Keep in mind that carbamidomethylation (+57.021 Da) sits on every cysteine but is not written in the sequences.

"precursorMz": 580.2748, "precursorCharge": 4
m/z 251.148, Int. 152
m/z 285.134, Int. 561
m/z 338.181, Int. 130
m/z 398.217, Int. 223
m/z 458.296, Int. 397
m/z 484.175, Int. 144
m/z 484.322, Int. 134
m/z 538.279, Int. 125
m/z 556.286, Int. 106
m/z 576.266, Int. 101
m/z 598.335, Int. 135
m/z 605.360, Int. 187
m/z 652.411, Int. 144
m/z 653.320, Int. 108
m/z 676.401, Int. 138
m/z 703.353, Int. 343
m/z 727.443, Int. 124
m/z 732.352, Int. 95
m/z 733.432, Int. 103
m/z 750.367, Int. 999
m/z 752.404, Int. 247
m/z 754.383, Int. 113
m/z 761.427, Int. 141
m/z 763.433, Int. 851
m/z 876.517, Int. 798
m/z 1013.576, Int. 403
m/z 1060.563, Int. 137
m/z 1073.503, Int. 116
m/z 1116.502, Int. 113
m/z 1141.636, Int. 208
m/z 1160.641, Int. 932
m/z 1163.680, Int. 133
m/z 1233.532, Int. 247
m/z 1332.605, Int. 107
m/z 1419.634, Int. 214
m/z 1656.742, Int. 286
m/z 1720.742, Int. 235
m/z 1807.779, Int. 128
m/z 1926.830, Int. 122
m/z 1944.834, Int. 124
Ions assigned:
750.367: y6
1656.742: y14-CH4SO
1233.532: y9
752.404: b7
1720.742: y14
1419.634: y11
484.175: internal-CWH
598.335: b5
338.181: internal-LHS
1807.779: y15
1944.834: y16
1926.830: y16-H2O
1073.503: y8
653.320: y5
1332.605: y10
732.352: y6-H2O
Candidates, best first:
- FLLHSPGM(ox)SVCWHPEETFK	high, 85%
- FLLHSP(ox)GMSVCWHPEETFK	very low, 10%
Elemental formula: C106H152N26O29S2; Error: +1.8 ppm; Share of listed intensity explained: 34%; Backbone bonds with an ion: 10 of 18; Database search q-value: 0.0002; From protein: Nucleoporin Nup37 (Nup37, Q9CWU9); Taxon: Mus musculus; Observed mass: 2317.070 Da; Residues the ladder does not order: F1-L3, P6-G7, W12-H13, E15-K19

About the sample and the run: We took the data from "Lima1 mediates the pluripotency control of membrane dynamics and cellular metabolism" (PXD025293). Material from Mus musculus was analysed. Proteins were digested with trypsin. MS instrument: timsTOF Pro. Fragment peaks have been charge-reduced to 1+ wherever their charge could be determined.